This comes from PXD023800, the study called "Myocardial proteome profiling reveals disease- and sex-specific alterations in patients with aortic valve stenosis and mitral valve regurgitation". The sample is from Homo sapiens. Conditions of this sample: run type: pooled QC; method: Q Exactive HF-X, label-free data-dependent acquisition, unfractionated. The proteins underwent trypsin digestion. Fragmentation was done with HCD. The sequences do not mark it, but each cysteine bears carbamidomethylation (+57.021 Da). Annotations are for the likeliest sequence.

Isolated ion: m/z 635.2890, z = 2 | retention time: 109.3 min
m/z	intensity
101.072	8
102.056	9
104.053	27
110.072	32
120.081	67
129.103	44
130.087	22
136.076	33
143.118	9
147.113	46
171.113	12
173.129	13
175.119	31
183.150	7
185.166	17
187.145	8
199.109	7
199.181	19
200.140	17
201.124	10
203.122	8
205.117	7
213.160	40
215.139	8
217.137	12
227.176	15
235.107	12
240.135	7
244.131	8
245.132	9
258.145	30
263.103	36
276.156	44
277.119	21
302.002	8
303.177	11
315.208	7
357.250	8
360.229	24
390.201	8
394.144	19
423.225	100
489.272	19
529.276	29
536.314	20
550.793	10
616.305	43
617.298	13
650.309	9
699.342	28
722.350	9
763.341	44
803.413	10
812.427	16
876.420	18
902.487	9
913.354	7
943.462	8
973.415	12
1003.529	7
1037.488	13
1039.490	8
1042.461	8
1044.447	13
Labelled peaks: 102.056 Imm-E; 104.053 Imm-M; 120.081 Imm-F; 175.119 y1; 235.107 a2; 263.103 b2; 303.177 y3; 394.144 b3; 529.276 y5; 616.305 y6; 699.342 y7-64; 763.341 y7; 812.427 y8-64; 876.420 y8; 943.462 y9-64
Candidate: FDMLM(+15.99)SPEGAR - fairly confident
Mods: oxidation on M5
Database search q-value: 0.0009
Source protein: Leucine-rich repeat-containing protein 20 (LRRC20, Q8TCA0)
Organism: Homo sapiens
Precursor neutral mass: 1268.563 Da
Residues whose order the peaks leave open: F1-D2, P7-E8, G9-A10